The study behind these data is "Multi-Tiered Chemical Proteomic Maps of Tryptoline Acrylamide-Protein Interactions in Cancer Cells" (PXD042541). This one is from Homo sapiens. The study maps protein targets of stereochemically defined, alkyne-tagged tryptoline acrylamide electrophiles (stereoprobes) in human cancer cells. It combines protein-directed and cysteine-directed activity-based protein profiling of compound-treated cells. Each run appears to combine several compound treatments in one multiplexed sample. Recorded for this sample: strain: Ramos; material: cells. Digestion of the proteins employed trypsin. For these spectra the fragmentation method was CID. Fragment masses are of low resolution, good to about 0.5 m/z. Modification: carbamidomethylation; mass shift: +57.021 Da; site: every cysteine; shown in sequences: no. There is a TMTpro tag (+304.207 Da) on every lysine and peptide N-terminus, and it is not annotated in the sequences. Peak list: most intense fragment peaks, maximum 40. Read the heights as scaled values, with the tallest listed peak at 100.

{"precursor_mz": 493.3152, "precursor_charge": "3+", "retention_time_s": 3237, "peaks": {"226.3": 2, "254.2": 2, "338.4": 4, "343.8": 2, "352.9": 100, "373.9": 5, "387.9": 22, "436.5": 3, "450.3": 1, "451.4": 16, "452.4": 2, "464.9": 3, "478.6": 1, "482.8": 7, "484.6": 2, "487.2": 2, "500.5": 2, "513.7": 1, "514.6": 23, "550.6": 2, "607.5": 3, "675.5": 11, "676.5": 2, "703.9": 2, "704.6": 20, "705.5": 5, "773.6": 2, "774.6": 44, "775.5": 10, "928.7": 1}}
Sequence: IQEVPGVK
Chance of being right: 0.99
Alternative assignments: none in contention
PTMs: only the fixed ones
Chemical formula: C55[13C]14H118N12[15N]4O18
Explained intensity: 90%
Bonds covered: 5 of 7
Measured neutral mass: 1476.924 Da
Fragment matches: b3^2+ (338.4) | y4^2+ (352.9) | b4^2+ (387.9) | b5^2+ (436.5) | y1 (451.4) | y1 isotope (452.4) | b6^2+ (464.9) | b7^2+ (514.6) | y2 (550.6) | y3 (607.5) | b3 (675.5) | b3 isotope (676.5) | y4 (704.6) | y4 isotope (705.5) | b4 (774.6) | b4 isotope (775.5) | b6 (928.7)